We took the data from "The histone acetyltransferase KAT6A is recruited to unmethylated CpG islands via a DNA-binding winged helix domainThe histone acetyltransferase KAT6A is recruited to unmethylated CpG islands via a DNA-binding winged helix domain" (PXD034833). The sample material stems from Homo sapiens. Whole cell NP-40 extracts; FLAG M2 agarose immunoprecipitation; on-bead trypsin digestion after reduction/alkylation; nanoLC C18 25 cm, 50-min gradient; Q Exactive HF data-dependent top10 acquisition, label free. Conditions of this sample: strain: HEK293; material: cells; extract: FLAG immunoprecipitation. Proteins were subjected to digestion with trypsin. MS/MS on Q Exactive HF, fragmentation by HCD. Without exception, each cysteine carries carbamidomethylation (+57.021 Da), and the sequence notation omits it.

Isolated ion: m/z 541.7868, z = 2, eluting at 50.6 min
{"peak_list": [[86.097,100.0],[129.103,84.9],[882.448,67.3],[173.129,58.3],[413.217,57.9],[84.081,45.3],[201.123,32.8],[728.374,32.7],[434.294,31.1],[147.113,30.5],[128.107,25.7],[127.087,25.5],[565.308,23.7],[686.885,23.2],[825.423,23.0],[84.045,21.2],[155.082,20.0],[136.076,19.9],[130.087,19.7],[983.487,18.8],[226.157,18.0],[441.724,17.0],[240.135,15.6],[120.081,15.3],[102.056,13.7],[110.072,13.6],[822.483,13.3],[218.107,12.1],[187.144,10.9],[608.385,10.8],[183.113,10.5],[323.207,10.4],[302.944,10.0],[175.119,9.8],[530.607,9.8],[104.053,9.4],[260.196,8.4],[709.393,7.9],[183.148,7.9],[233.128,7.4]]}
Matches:
#1 VTGPYNRYI | 0.99
Modifications: none; Elemental formula: C50H75N13O14; Calculated monoisotopic mass: 1081.5556 Da; Matched intensity: 53%; Backbone bonds with an ion: 5 of 8; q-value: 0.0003; Source protein: Methylcytosine dioxygenase TET2 (TET2, Q6N021); Position in protein: 1994-2002; Observed mass: 1081.559 Da; Order not fixed by the main ion series: N6-I9
Peak labels:
ion	m/z
Imm-L/I	86.097
internal GP-28	127.087
Imm-Y	136.076
internal GP	155.082
a(2)	173.129
b(2)-18	183.113
b(2)	201.123
b(3)-18	240.135
y(6)^2	413.217
y(7)^2	441.724
y(4)	565.308
y(5)	728.374
y(6)	825.423
y(7)	882.448
y(8)	983.487